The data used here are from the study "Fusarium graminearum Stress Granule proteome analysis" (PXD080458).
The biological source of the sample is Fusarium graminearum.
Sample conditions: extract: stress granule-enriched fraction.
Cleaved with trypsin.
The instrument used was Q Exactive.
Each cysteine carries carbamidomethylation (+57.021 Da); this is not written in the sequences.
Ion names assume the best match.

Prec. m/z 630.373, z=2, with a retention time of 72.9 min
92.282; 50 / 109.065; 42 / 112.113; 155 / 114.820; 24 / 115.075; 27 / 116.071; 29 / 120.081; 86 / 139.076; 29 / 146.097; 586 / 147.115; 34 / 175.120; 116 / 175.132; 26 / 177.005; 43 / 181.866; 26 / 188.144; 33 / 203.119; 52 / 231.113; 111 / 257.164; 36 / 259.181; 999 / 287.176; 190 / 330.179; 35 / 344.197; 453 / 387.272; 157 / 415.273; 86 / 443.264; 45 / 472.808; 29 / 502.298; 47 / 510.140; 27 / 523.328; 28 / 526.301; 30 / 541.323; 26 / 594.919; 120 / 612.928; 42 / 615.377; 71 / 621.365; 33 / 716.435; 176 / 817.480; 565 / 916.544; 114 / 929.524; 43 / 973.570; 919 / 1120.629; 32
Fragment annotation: 259.181 = a2; 973.570 = y9; 817.480 = y7; 344.197 = b3; 287.176 = b2; 716.435 = y6; 387.272 = y3; 112.113 = a1; 175.120 = y1; 916.544 = y8; 120.081 = F immonium; 415.273 = a4; 615.377 = y5; 502.298 = y4; 443.264 = b4; 257.164 = y2-NH3; 621.365 = precursor-H2O²⁺; 1120.629 = y10; 526.301 = b5-H2O
Possible peptides:
1) (+26.02)-LFGVTTLDIVR, 90%
Mods: an acetaldehyde adduct on the N-terminus
Calculated monoisotopic mass: 1258.7285 Da
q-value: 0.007
Source protein: Malate dehydrogenase (FUG_LOCUS477641, A0A2H3HF96)